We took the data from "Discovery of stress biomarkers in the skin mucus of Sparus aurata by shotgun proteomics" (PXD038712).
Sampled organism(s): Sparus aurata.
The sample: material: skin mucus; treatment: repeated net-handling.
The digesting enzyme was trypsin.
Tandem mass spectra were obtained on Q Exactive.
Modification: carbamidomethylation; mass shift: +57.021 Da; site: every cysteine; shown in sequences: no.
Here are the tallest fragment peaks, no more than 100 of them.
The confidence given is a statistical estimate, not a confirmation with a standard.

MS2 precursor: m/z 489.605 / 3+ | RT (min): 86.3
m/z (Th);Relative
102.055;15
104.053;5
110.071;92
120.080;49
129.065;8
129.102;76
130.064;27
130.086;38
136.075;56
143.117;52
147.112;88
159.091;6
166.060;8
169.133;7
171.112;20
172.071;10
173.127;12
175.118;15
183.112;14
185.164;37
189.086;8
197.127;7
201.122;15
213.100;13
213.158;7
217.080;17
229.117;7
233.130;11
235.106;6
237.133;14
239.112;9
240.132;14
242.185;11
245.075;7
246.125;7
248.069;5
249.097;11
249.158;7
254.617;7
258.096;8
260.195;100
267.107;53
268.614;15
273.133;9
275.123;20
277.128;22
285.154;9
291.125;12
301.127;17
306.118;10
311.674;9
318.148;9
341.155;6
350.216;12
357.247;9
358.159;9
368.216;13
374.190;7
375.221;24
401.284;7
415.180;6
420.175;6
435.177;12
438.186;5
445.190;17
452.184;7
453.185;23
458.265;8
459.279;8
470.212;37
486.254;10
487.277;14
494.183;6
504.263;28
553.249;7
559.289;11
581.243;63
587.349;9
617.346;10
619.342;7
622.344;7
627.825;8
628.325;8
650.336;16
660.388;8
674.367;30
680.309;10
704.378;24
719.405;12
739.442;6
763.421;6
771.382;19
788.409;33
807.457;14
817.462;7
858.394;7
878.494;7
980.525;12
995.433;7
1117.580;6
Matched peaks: 147.112 y1, 260.195 y2, 375.221 y3, 617.346 y5, 704.378 y6, 817.462 y7, 980.525 y8, 1117.580 y9, 559.289 y9++, 627.825 y10++, 213.158 b2, 350.216 b3, 487.277 b4, 650.336 b5, 763.421 b6, 129.102 y1-H2O, 130.086 y1-NH3, 242.185 y2-H2O, 185.164 a2, 459.279 a4, 622.344 a5, 358.159 internal ELD, 374.190 internal VHH, 438.186 internal HHY, 445.190 internal SELD, 102.055 imm. E, 110.071 imm. H, 136.075 imm. Y, 628.325 y10++ M+1
Candidate sequences:
1) IVHHYISELDIK (confidence 0.95)
2) IVHHYISLEDIK (confidence 0.05)
These differ by one swap of neighbours.
Formula: C68H107N17O19; Monoisotopic mass: 1465.7929 Da; Cleavages seen: 9 of 11; Order taken from the database: I1-V2, E8-L9